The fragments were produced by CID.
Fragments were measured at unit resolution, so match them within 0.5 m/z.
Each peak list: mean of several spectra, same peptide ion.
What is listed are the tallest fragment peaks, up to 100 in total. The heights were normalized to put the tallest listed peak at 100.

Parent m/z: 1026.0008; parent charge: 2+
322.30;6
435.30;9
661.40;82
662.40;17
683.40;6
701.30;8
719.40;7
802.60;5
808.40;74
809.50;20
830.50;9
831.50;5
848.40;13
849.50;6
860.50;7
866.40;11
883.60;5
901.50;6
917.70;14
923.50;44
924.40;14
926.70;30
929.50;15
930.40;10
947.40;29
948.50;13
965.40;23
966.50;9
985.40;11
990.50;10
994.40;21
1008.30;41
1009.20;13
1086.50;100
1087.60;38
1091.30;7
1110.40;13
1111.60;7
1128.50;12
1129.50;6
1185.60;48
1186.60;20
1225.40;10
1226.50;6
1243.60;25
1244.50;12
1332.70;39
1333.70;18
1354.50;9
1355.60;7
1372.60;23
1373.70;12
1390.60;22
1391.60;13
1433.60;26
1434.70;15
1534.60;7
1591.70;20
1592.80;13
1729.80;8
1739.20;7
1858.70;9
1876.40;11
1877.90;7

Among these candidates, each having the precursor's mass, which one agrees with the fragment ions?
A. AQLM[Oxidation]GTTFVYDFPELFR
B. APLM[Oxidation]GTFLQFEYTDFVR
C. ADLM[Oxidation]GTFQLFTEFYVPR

A, sequence AQLM[Oxidation]GTTFVYDFPELFR.

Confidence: confident
Peak assignments: {"y2": 322.30, "y3": 435.30, "y5": 661.40, "y6": 808.40, "y7": 923.50, "y8": 1086.50, "y9": 1185.60, "y10": 1332.70, "y11": 1433.60, "y12": 1534.60, "y13": 1591.70, "y15++": 926.70, "y16++": 990.50, "b7": 719.40, "b8": 866.40, "b9": 965.40, "b10": 1128.50, "b11": 1243.60, "b12": 1390.60, "b15": 1729.80, "b7-H2O": 701.30, "b8-H2O": 848.40, "b9-H2O": 947.40, "b10-H2O": 1110.40, "b11-H2O": 1225.40, "b12-H2O": 1372.60, "b16-H2O": 1858.70, "y5 iso1": 662.40, "y6 iso1": 809.50, "y7 iso1": 924.40, "b9 iso1": 966.50, "y8 iso1": 1087.60, "b10 iso1": 1129.50, "y9 iso1": 1186.60, "b11 iso1": 1244.50, "y10 iso1": 1333.70, "b12-H2O iso1": 1373.70, "b12 iso1": 1391.60, "y11 iso1": 1434.70, "y13 iso1": 1592.80}